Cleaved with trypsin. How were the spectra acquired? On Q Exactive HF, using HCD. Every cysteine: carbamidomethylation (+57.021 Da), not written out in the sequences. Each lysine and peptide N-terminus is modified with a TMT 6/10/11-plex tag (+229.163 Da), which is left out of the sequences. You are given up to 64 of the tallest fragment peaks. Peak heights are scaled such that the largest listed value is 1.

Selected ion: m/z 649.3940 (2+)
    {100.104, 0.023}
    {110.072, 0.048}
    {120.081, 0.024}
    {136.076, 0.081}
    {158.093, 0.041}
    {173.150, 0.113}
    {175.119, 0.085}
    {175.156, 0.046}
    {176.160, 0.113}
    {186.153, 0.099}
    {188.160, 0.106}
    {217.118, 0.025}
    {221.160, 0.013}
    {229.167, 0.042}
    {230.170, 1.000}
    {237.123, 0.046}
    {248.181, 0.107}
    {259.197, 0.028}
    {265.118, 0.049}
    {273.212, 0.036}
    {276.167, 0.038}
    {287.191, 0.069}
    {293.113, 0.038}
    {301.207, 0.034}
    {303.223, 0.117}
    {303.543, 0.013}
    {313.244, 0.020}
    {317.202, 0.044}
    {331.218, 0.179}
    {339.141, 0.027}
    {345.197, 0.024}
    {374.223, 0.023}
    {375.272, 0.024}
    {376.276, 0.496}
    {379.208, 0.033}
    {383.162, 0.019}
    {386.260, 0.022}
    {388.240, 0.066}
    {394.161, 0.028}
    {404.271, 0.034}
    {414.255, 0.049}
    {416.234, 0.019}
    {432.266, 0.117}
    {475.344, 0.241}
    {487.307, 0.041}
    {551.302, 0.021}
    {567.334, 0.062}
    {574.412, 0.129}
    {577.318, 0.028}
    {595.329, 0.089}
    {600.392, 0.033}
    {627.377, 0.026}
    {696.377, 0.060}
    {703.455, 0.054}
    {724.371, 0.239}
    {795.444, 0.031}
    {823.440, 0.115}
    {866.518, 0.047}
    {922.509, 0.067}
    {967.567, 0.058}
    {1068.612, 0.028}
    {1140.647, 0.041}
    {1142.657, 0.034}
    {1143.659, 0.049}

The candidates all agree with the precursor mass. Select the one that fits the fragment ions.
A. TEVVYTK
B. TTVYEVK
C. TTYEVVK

C = TTYEVVK.

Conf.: 0.99
Identified fragments: 376.276: y1+; 475.344: y2+; 574.412: y3+; 703.455: y4+; 866.518: y5+; 967.567: y6+; 331.218: b1+; 432.266: b2+; 595.329: b3+; 724.371: b4+; 823.440: b5+; 922.509: b6+; 414.255: b2-H2O+; 577.318: b3-H2O+; 303.223: a1+; 404.271: a2+; 567.334: a3+; 696.377: a4+; 795.444: a5+; 237.123: TY-CO internal; 265.118: TY internal; 293.113: YE internal; 394.161: TYE internal; 136.076: imm Y; 230.170: cleaved tag